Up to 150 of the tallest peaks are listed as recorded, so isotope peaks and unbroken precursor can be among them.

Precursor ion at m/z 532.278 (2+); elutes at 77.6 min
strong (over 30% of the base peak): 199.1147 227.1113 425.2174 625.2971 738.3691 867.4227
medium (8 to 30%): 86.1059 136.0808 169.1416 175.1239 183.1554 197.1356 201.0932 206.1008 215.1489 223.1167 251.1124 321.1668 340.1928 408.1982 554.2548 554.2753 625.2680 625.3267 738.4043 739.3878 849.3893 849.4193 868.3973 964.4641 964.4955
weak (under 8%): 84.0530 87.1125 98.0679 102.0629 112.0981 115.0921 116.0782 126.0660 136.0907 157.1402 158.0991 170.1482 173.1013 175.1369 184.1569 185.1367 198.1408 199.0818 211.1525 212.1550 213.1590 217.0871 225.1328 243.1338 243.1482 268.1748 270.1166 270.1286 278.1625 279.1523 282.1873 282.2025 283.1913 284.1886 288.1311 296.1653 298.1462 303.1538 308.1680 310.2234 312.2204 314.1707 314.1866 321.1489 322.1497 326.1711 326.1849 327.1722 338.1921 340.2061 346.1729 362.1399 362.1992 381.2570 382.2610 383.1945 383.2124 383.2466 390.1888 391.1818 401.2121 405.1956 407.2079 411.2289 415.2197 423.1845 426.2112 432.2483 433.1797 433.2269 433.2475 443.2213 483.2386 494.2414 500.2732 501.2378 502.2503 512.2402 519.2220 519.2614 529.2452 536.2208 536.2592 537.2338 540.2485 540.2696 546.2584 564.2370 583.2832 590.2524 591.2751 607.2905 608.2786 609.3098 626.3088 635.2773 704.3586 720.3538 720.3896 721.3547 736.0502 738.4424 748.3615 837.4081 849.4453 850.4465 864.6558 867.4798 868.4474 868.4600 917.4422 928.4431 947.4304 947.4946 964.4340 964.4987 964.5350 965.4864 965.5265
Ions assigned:
425.2174 → y(3)
554.2548 → y(4)
625.2971 → y(5)
738.3691 → y(6)
867.4227 → y(7)
964.4641 → y(8)
326.1711 → b(3)
407.2079 → y(3)-H2O
537.2338 → y(4)-NH3
607.2905 → y(5)-H2O
608.2786 → y(5)-NH3
720.3538 → y(6)-H2O
721.3547 → y(6)-NH3
849.4193 → y(7)-H2O
947.4304 → y(8)-NH3
314.1707 → int ELA
540.2696 → int PELAE
327.1722 → b(3) iso1
Sequence: VPELAESYR
Match confidence: 0.99
Other contenders: none found
Modifications: none | Elemental formula: C47H74N12O16 | Backbone bonds with an ion: 6 of 8 | Observed mass: 1062.541 Da | Order not shown by the fragments: S7-R9

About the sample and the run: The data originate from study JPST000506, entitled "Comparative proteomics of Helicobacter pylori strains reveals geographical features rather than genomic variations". Recorded for this sample: organism: Helicobacter pylori. The protease used was trypsin.